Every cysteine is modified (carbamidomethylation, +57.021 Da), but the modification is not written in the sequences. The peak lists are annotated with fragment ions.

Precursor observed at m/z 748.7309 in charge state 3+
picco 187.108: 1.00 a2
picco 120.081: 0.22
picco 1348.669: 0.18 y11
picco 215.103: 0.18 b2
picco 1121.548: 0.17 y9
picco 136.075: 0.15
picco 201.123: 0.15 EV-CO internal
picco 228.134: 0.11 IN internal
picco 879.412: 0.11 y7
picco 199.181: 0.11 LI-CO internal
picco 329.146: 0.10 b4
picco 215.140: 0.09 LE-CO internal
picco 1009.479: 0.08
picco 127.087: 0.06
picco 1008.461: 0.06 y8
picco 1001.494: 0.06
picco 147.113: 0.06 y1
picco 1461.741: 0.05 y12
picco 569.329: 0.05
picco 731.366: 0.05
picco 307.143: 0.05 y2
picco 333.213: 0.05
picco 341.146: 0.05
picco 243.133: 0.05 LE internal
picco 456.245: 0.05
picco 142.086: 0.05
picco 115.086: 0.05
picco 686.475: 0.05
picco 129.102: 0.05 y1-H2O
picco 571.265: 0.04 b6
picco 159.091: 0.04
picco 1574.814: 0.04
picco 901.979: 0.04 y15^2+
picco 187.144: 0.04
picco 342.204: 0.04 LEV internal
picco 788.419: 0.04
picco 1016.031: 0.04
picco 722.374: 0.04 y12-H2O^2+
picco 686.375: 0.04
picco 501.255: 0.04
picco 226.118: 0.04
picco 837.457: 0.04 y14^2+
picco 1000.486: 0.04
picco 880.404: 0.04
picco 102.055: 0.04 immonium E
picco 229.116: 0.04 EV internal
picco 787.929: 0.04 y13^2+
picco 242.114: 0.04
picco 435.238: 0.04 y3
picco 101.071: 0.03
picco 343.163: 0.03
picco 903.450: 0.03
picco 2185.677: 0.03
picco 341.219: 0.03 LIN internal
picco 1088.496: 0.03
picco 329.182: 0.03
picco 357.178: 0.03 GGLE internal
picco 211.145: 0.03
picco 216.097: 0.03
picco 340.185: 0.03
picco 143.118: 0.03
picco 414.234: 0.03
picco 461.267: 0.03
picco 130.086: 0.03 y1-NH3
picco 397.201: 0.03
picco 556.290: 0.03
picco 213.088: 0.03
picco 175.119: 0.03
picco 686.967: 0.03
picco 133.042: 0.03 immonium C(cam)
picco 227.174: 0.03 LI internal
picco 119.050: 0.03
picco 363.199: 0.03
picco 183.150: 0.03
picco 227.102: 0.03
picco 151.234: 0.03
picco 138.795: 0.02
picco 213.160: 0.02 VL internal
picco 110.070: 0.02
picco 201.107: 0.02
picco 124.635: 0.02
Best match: DVGGLEVLINLLETDEVKCK
How sure: confident
Theoretical neutral mass: 2243.1719 Da | Share of listed intensity explained: 58% | Bond coverage: 13 of 19 | From protein: Outer dynein arm-docking complex subunit 2 (ODAD2, Q5T2S8) | Location: 492-511

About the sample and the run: Taxonomy: Homo sapiens. The peptides come from proteins digested with trypsin. Precursor fragmentation: HCD.